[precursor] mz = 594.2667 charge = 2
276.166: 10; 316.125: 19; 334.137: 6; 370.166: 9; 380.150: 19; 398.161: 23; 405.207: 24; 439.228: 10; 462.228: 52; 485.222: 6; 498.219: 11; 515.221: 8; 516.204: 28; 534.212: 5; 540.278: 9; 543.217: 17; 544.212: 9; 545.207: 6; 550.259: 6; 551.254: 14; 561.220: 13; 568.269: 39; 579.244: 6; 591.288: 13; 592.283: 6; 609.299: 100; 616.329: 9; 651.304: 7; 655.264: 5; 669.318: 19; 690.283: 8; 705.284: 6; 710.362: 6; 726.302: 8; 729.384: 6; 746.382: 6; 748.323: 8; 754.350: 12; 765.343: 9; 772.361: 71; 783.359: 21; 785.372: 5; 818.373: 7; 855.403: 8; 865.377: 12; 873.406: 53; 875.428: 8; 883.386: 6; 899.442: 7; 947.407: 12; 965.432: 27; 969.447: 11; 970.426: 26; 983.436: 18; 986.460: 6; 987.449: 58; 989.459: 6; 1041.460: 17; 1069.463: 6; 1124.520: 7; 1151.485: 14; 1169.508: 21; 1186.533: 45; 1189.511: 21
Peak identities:
334.137 y(2)
462.228 y(3)
609.299 y(4)
772.361 y(5)
873.406 y(6)
987.449 y(7)
726.302 b(6)
983.436 b(8)
316.125 y(2)-H2O
591.288 y(4)-H2O
754.350 y(5)-H2O
855.403 y(6)-H2O
969.447 y(7)-H2O
970.426 y(7)-NH3
485.222 y(7)-H2O++
1041.460 y(8)-NH3
398.161 b(4)-H2O
561.220 b(5)-H2O
965.432 b(8)-H2O
276.166 internal FK
405.207 internal FKE
439.228 internal YFK
540.278 internal TYFK
568.269 internal YFKE
592.283 y(4)-H2O 13C
Peptide call: EANTYFKEW [99%]
Modifications: none; Formula: C56H74N12O17; Monoisotopic mass: 1186.5295 Da; Precursor error: -9.0 ppm; Matched intensity: 60%; Organism: Homo sapiens; Order not fixed by the main ion series: E1-A2

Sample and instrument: The specimen is from Homo sapiens. Recorded for this sample: material: pleural effusion cells; clinical group: epithelioid malignant pleural mesothelioma; extract: HLA class I peptides (W6/32 immunoprecipitation). Digestion protocol: none (no protease). Which instrument? Bruker Daltonics timsTOF series.